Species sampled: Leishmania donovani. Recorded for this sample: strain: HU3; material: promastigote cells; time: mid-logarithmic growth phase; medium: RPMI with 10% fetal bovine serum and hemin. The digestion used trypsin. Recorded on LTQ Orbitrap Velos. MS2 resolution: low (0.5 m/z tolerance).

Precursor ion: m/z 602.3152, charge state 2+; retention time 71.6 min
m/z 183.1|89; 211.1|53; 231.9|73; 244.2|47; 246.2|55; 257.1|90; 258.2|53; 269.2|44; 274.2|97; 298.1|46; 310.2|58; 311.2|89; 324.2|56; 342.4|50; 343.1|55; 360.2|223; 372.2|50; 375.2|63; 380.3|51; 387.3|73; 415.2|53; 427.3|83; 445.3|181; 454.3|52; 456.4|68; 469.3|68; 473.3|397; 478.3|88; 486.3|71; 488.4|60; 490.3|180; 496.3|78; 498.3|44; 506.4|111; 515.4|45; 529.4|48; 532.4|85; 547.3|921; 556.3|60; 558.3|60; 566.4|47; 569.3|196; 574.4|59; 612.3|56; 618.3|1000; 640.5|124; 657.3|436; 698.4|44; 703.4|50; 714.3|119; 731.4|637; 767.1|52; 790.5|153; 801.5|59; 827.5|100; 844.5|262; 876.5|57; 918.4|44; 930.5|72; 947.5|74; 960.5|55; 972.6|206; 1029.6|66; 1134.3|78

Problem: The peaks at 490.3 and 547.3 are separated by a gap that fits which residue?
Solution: The separation is 57.0, consistent with glycine (G) at residue mass 57.0.

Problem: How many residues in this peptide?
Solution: A total of 11 residues.

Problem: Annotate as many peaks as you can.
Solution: 274.2 is y2 +VR, 490.3 is y4 +SE, 547.3 is y5 +G, 618.3 is y6 +A, 731.4 is y7 +L, 844.5 is y8 +L, 972.6 is y9 +Q, 360.2 is b3 +C(cam)AQ, 473.3 is b4 +L, 657.3 is b6 +LA, 714.3 is b7 +G, 801.5 is b8 +S, 930.5 is b9 +E, 1029.6 is b10 +V, 257.1 is y2-NH3, 827.5 is y8-NH3, 343.1 is b3-NH3, 569.3 is b5-NH3, 445.3 is a4, 558.3 is a5

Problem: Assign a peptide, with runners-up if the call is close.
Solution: C(cam)AQLLAGSEVR, 99%

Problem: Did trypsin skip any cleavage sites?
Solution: Missed cleavages: none.